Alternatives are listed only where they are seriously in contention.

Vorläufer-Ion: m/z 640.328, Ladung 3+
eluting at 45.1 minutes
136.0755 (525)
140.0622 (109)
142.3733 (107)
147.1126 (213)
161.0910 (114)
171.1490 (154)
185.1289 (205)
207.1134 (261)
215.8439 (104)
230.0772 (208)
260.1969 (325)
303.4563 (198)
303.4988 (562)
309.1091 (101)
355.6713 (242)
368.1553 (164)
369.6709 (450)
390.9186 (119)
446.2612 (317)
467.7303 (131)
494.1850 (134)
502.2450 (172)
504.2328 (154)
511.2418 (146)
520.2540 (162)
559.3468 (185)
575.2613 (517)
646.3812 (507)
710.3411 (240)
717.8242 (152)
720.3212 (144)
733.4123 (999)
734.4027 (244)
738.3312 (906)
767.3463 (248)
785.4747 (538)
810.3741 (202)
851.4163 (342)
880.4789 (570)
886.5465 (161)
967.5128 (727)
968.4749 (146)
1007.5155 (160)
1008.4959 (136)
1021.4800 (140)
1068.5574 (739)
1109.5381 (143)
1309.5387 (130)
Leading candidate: GTHAHAYITSFSSIGELK 99%
Modifications: none | Share of listed intensity explained: 58% | Bonds covered: 11 of 17 | Species: Drosophila melanogaster | Neutral mass: 1917.962 Da
Peaks accounted for:
733.4123	y7
738.3312	b7
1068.5574	y10
967.5128	y9
880.4789	y8
136.0755	imm Y
646.3812	y6
369.6709	b7(2+)
851.4163	b8
260.1969	y2
446.2612	y4
710.3411	a7
147.1126	y1
559.3468	y5
520.2540	b10(2+)
504.2328	b5
511.2418	b10-18(2+)
720.3212	b7-18
1021.4800	b10-18
467.7303	b9-18(2+)

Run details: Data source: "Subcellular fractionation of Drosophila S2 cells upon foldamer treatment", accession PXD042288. The analysed material came from Drosophila melanogaster. The sample: material: cultured cells; medium: Schneider's Drosophila medium; time: 48 h. Protease for the digest: trypsin. The measurements used Q Exactive HF as the mass spectrometer and HCD for fragmentation.